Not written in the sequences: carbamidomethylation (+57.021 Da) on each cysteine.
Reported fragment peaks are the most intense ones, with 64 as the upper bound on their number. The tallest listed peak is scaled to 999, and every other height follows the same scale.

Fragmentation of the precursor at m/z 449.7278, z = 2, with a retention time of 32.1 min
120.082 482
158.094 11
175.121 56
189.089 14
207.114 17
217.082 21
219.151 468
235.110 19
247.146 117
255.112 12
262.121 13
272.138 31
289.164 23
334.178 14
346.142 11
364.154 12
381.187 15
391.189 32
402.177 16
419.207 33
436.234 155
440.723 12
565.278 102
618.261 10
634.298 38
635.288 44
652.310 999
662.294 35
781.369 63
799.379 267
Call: VFSEFNR
Confidence: 0.99
Theoretical neutral mass: 897.4345 Da; Error: +7.3 ppm; Cleavages seen: 6 of 6; Species: Homo sapiens; Precursor neutral mass: 897.441 Da; Residues whose order the peaks leave open: none
Annotation: 652.310 y5 | 120.082 immonium F | 219.151 a2 | 799.379 y6 | 436.234 y3 | 247.146 b2 | 565.278 y4 | 781.369 y6-H2O | 175.121 y1 | 635.288 y5-NH3 | 634.298 y5-H2O | 419.207 y3-NH3 | 391.189 y6-H2O²⁺ | 272.138 y2-NH3 | 289.164 y2 | 217.082 int SE | 235.110 int FS | 207.114 int FS-CO | 189.089 int SE-CO | 334.178 b3 | 262.121 int FN | 440.723 prec-H2O²⁺ | 364.154 int FSE | 158.094 y1-NH3 | 346.142 int FSE-H2O

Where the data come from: The origin of the sample is Homo sapiens. Method used for fragmentation: HCD.